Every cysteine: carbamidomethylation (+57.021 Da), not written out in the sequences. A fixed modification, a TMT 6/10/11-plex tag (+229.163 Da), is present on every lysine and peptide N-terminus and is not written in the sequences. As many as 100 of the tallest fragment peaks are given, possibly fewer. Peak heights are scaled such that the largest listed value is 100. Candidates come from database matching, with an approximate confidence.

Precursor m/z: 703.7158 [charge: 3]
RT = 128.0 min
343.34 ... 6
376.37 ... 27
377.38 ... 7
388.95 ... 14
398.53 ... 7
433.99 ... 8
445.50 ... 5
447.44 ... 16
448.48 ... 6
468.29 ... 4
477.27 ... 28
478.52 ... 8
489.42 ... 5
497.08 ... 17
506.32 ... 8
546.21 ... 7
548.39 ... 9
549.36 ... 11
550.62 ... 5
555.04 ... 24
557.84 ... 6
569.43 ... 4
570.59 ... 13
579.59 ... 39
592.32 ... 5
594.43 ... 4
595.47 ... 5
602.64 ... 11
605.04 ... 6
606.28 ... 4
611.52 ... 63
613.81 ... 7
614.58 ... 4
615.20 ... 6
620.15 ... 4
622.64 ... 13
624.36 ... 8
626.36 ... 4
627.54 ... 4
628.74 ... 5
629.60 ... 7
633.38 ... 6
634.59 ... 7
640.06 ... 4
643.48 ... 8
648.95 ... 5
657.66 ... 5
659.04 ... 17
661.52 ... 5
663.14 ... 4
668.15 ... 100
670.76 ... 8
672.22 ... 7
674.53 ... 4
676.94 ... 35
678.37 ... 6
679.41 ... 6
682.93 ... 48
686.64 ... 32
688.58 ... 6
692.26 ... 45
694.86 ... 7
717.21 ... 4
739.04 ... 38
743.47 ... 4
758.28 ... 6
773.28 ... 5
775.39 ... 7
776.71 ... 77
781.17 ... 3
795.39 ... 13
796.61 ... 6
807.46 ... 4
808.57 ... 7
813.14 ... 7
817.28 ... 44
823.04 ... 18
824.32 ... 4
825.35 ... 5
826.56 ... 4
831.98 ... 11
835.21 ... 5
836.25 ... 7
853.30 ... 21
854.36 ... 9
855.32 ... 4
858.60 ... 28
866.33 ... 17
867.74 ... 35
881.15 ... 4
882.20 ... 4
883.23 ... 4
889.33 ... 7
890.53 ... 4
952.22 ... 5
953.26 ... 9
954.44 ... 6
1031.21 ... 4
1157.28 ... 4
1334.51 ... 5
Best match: IPELLASGM[Oxidation]VDNM[Oxidation]TK
Confidence: confident
Modifications: oxidation on M9 and oxidation on M13
Elemental formula: C85[13C]8H159N19[15N]2O29S2
Bond coverage: 9 of 14
From protein: Leukocyte elastase inhibitor (SERPINB1, P30740)
Position in protein: 144-158
Protein's organism: Homo sapiens
Observed mass: 2108.126 Da
Labelled peaks:
376.37 y1
377.38 y1 isotope
433.99 b6(2+)
477.27 y2
579.59 b9(2+)
622.64 y9(2+)
624.36 y3
686.64 b11(2+)
795.39 b5
817.28 b13(2+)
853.30 y5
854.36 y5 isotope
858.60 b14-H2O(2+)
866.33 b6
867.74 b14(2+)
953.26 b7
954.44 b7 isotope

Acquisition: The sample originates from Homo sapiens. Recorded for this sample: run type: fraction series; material: hiPSC-derived pancreatic endocrine cells and adult pancreatic islets (mixed in TMT pool); extract: basic pH reversed-phase peptide fraction. The digest was prepared with trypsin. Tandem mass spectra were obtained on Orbitrap Fusion by means of CID fragmentation. Fragment tolerance: 0.5 m/z.